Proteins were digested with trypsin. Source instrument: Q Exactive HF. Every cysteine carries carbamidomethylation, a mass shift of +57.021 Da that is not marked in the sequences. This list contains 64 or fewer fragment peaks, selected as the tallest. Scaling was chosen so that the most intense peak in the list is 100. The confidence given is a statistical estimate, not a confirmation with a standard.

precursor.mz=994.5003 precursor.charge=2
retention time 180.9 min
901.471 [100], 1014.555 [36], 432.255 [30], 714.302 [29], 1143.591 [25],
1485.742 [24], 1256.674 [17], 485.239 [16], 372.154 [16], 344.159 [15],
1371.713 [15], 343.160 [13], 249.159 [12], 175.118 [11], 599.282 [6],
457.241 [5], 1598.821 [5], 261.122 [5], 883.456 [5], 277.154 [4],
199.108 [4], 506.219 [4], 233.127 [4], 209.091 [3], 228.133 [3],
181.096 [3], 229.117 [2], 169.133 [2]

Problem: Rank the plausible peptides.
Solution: EPYLNDLELPSGLDSGLR
Posterior probability: 0.99

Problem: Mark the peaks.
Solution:
175.12,y1
199.11,a2
209.09,b2-H2O
228.13,internal LN
229.12,internal DL
233.13,internal PY-CO
249.16,internal YL-CO
261.12,internal PY
277.15,internal YL
343.16,internal LND
372.15,b3-H2O
432.26,y4
485.24,b4-H2O
506.22,internal YLND
599.28,b5-H2O
714.30,b6-H2O
883.46,y9-H2O
901.47,y9
1014.56,y10
1143.59,y11
1256.67,y12
1371.71,y13
1485.74,y14
1598.82,y15